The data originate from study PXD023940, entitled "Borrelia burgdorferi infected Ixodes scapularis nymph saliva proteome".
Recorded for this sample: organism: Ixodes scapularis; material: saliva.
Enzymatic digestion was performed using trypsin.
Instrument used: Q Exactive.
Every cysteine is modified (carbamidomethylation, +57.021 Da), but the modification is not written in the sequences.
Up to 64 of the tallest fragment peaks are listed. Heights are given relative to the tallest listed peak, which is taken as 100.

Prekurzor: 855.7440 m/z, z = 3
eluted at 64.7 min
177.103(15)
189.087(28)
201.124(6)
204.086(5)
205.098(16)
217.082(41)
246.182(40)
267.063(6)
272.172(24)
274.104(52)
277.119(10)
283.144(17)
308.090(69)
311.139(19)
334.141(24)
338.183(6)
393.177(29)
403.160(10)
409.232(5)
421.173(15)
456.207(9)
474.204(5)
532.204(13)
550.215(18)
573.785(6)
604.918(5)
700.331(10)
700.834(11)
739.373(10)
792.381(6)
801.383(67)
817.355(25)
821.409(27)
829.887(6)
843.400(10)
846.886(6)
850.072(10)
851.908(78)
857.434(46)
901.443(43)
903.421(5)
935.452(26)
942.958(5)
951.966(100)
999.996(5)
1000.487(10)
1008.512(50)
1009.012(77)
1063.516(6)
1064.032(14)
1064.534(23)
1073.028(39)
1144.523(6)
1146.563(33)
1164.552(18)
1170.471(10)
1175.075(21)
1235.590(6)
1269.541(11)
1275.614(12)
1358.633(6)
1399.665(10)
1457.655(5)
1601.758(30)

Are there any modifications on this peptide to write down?
Negative.

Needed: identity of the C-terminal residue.
K, that is, lysine.

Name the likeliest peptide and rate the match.
  SEGFELTVTPTQEPNKCNTADVK [0.99]

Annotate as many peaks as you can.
{"internal GF-CO": 177.103, "a2": 189.087, "internal TV": 201.124, "internal GF": 205.098, "b2": 217.082, "y2": 246.182, "b3": 274.104, "internal FE": 277.119, "internal EGF": 334.141, "a4": 393.177, "b4-H2O": 403.160, "b4": 421.173, "internal PTQE": 456.207, "b5-H2O": 532.204, "b5": 550.215, "y10 2+": 573.785, "y14-H2O 2+": 792.381, "y14 2+": 801.383, "y15-NH3 2+": 843.400, "prec-NH3 3+": 850.072, "y15 2+": 851.908, "y16 2+": 901.443, "y17-H2O 2+": 942.958, "y17 2+": 951.966, "y18-NH3 2+": 999.996, "y18 2+": 1008.512, "y18 2+ iso1": 1009.012, "y19-H2O 2+": 1064.032, "y19-H2O 2+ iso1": 1064.534, "y19 2+": 1073.028, "y10": 1146.563, "y21 2+": 1175.075, "y14": 1601.758}

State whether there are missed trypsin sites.
The count is 1, after K16.